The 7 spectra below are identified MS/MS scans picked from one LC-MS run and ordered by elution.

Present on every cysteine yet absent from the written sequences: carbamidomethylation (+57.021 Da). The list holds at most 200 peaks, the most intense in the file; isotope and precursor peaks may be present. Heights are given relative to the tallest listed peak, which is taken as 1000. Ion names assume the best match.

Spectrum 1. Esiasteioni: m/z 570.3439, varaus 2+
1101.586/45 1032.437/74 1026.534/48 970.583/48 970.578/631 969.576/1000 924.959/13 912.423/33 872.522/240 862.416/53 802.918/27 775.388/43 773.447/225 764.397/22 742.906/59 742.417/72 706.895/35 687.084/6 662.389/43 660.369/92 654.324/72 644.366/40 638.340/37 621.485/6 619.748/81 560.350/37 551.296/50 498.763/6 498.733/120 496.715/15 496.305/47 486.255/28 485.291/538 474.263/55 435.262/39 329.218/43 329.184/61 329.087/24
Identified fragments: {"474.263": "y6", "660.369": "y8", "773.447": "y9", "872.522": "y10", "969.576": "y11", "485.291": "y11(2+)", "329.184": "y4-NH3", "970.578": "y11+i", "970.583": "y11+i"}
Call: GLPVLSVAGAGAK (prob. 0.90)
Chemical formula: C51H90N14O15 | Protein's organism: Chlamydomonas reinhardtii | Measured neutral mass: 1138.673 Da

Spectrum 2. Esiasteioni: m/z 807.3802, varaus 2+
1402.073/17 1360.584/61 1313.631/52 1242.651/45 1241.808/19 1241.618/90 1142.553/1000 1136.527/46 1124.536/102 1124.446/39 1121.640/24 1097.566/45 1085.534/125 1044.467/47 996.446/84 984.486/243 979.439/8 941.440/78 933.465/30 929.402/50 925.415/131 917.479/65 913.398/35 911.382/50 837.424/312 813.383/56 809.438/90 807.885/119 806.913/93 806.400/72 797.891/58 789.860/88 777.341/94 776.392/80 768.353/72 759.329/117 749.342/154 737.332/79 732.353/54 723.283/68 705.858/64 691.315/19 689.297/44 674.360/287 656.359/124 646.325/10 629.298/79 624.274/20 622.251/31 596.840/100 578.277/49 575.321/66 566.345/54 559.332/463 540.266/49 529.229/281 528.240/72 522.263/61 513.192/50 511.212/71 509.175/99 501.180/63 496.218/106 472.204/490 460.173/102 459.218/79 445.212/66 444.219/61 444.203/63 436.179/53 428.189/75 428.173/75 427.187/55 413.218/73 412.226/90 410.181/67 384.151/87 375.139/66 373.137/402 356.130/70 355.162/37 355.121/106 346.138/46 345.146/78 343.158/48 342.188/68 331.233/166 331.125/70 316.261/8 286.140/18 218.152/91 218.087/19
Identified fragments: {"218.152": "y2", "331.233": "y3", "559.332": "y5", "674.360": "y6", "837.424": "y7", "984.486": "y8", "1085.534": "y9", "1142.553": "y10", "1241.618": "y11", "373.137": "b4", "472.204": "b5", "529.229": "b6", "777.341": "b8", "1124.536": "y10-H2O", "355.121": "b4-H2O", "511.212": "b6-H2O", "759.329": "b8-H2O", "749.342": "a8", "286.140": "internal-DAV"}
Call: EGDAVGTFYDPMIAK (prob. 0.99)
Chemical formula: C72H108N16O24S | Protein's organism: Chlamydomonas reinhardtii | Measured neutral mass: 1612.746 Da

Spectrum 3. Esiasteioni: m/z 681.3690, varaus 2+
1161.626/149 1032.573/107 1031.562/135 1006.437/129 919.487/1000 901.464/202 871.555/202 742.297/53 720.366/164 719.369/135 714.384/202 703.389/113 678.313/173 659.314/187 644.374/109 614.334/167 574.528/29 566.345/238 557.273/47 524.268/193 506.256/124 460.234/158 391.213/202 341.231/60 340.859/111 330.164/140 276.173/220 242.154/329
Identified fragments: {"719.369": "y6", "919.487": "y8", "1161.626": "y10", "330.164": "b3", "614.334": "y5-H2O", "901.464": "y8-H2O"}
Call: SLELSLSELQSR (prob. 0.90)
Chemical formula: C57H100N16O22 | Protein's organism: Chlamydomonas reinhardtii | Measured neutral mass: 1360.723 Da

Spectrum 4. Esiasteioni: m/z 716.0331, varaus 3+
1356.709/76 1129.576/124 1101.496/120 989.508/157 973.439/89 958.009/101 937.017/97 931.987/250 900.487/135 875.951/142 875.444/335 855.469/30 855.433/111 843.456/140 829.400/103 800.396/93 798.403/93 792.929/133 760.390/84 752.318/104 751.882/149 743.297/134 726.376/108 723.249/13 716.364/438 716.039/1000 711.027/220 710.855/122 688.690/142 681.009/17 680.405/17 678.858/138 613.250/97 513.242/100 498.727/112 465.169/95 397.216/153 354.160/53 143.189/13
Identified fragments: {"710.855": "y12(2+)", "760.390": "y13(2+)", "875.444": "y15(2+)", "931.987": "y16(2+)", "989.508": "y17(2+)", "397.216": "b4", "726.376": "b7", "751.882": "y13-NH3(2+)", "875.951": "y15(2+)+i"}
Call: PADLTEVSTEALM(ox)AEIQRR (prob. 0.90)
Chemical formula: C89H152N26O33S | Protein's organism: Chlamydomonas reinhardtii | Measured neutral mass: 2145.077 Da

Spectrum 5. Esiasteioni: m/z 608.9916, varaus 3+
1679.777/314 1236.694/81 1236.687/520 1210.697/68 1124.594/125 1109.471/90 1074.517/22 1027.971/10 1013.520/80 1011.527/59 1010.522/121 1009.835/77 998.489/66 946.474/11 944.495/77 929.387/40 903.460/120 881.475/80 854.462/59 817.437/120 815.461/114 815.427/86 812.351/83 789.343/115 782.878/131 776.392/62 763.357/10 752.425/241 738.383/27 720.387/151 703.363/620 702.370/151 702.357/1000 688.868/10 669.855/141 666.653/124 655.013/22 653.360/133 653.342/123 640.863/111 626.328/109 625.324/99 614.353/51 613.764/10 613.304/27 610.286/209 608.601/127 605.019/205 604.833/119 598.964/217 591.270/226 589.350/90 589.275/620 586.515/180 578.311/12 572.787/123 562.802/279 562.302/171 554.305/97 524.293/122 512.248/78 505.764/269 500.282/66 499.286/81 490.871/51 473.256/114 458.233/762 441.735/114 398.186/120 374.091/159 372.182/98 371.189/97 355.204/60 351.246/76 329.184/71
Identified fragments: {"458.233": "y4", "589.275": "y5", "702.357": "y6", "815.427": "y7", "944.495": "y8", "720.387": "y13(2+)", "499.286": "b5", "653.360": "b7", "752.425": "b8", "881.475": "b9", "1010.522": "b10", "505.764": "b10(2+)", "562.302": "b11(2+)", "1236.687": "b12", "329.184": "internal-AEK", "703.363": "y6+i", "1011.527": "b10+i"}
Call: GAEKLPGVEEILMPGER (prob. 0.99)
Chemical formula: C79H133N21O26S | Protein's organism: Chlamydomonas reinhardtii | Measured neutral mass: 1823.953 Da

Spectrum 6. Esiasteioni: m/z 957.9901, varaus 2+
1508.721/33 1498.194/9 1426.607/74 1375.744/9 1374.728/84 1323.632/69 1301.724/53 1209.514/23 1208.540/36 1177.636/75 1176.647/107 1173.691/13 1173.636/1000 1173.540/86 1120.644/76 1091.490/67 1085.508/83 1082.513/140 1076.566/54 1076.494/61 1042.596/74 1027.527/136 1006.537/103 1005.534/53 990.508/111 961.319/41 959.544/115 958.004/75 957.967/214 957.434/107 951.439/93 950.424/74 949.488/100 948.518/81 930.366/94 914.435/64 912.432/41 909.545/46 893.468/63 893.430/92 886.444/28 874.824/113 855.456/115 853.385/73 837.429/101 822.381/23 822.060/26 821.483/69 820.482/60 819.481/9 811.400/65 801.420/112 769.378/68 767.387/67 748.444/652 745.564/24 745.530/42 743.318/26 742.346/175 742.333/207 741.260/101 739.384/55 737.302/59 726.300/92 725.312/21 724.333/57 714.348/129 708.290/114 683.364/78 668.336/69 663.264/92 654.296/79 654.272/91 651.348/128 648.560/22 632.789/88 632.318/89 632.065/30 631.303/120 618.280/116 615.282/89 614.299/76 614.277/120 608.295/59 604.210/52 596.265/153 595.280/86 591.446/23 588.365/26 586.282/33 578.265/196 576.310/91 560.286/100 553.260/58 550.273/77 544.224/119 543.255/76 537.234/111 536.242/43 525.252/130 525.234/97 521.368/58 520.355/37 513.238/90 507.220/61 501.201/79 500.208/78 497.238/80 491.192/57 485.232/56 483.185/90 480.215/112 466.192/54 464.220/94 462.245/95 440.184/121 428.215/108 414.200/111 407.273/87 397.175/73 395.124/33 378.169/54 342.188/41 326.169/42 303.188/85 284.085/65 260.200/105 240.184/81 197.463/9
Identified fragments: {"260.200": "y2", "407.273": "y3", "520.355": "y4", "748.444": "y6", "819.481": "y7", "948.518": "y8", "1005.534": "y9", "1076.566": "y10", "1173.636": "y11", "651.348": "y12(2+)", "893.468": "y17(2+)", "414.200": "b4", "614.277": "b6", "742.333": "b7", "1508.721": "b15", "397.175": "b4-NH3", "525.234": "b5-H2O", "596.265": "b6-H2O", "724.333": "b7-H2O", "725.312": "b7-NH3", "950.424": "b10-NH3", "586.282": "a6", "949.488": "prec-NH3(2+)", "615.282": "b6+i"}
Call: ELGNEAQPAGEAPMIFLK (prob. 0.99)
Chemical formula: C85H135N21O27S | Protein's organism: Chlamydomonas reinhardtii | Measured neutral mass: 1913.966 Da

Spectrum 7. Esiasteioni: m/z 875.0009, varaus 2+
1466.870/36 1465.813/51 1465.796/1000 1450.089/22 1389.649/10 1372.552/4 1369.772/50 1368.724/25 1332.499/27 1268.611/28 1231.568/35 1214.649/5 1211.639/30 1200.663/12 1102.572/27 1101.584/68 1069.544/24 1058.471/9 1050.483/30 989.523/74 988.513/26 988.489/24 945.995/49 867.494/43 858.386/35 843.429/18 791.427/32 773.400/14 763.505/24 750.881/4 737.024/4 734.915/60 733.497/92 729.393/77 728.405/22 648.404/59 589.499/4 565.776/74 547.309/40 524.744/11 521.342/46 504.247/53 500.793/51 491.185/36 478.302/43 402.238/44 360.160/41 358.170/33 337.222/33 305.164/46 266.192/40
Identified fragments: {"773.400": "y6", "988.513": "y8", "1101.584": "y9", "1200.663": "y10", "1368.724": "y12", "1465.796": "y13", "478.302": "b5", "648.404": "b7"}
Call: GLLPPAVLSQEVQLER (prob. 0.90)
Chemical formula: C78H133N21O24 | Protein's organism: Chlamydomonas reinhardtii | Measured neutral mass: 1747.987 Da

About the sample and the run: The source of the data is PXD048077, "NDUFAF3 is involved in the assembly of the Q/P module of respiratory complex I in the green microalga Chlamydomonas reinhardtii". Taxonomy: Chlamydomonas reinhardtii. Purified mitochondria lysed in DDM/Triton buffer; FLAG or Protein G (anti-TYKY) immunoprecipitation; eluates reduced, alkylated, trypsin digested; nanoElute 2 on Aurora C18 column, 70 min gradient, TIMS-TOF Pro 2, DDA. Conditions of this sample: material: purified mitochondria; extract: immunoprecipitation eluate. The digestion used trypsin. Run on Q Exactive.